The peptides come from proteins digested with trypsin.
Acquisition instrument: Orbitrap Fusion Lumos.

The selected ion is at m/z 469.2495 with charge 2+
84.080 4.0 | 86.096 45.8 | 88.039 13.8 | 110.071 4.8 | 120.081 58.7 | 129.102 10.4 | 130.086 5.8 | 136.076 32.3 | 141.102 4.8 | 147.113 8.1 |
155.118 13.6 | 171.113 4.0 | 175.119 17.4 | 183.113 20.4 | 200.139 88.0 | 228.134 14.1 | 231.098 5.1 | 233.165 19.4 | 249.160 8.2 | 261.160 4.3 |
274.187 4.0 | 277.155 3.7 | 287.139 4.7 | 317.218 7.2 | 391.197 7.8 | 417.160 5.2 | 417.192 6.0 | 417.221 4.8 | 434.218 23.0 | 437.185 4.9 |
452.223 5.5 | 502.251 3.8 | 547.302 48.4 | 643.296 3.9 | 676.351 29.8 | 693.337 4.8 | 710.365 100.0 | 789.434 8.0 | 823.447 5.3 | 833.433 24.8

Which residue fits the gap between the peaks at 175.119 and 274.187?
Measured gap 99.068 versus residue mass 99.068: a match to valine (V).

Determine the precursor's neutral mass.
936.484 Da, the result of (m/z minus 1.00728) times 2.

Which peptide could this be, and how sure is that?
NLYLC[Carbamidomethyl]VR (almost certain)

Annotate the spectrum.
175.119 [y1 +R]; 274.187 [y2 +V]; 434.218 [y3 +C[Carbamidomethyl]]; 547.302 [y4 +L]; 710.365 [y5 +Y]; 823.447 [y6 +L]; 228.134 [b2 +NL]; 391.197 [b3 +Y]; 417.192 [y3-17]; 693.337 [y5-17]; 200.139 [a2]; 249.160 [internal-LY-28]; 277.155 [internal-LY]; 437.185 [internal-YLC[Carbamidomethyl]]; 86.096 [immonium L/I]; 136.076 [immonium Y]

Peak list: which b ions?
b2 and b3.

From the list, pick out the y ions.
y1, y2, y3, y4, y5 and y6.

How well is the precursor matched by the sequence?
Expected m/z 469.2498; deviation -0.7 ppm.